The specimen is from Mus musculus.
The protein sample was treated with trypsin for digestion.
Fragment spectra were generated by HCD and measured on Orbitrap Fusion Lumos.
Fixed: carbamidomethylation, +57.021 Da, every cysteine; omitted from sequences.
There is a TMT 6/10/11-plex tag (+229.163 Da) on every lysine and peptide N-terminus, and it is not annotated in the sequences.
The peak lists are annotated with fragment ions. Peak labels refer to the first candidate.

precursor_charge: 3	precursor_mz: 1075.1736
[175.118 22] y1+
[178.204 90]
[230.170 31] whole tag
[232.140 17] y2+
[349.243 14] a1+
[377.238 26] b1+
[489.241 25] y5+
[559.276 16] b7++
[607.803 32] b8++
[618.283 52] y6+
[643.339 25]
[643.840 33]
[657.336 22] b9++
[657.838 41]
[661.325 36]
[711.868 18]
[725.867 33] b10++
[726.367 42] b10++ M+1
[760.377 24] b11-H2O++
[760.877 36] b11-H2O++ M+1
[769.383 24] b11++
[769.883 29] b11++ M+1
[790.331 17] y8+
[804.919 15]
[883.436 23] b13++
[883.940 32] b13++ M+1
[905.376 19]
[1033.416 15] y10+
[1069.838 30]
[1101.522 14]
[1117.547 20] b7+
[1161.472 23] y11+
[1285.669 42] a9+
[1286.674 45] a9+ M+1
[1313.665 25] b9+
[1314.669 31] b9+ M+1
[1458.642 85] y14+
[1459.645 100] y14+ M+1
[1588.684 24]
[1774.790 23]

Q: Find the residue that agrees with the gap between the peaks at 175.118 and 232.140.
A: The separation is 57.022, consistent with glycine (G) at residue mass 57.021.

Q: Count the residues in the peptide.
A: 27 residues long.

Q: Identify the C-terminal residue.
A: R, that is, arginine.

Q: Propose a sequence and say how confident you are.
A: FPDREENPVHSVEPSIQENGDEAGEGR - near certain, 99%

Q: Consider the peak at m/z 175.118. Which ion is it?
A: The annotation at m/z 175.118 is y1+, which stands for the last residue (R), charge 1+.

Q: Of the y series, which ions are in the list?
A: y1, y2, y5, y6, y8, y10, y11 and y14.

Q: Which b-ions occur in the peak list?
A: b1, b7, b8, b9, b10, b11 and b13.

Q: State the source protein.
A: Vigilin (Hdlbp, Q8VDJ3), residues 909 to 935.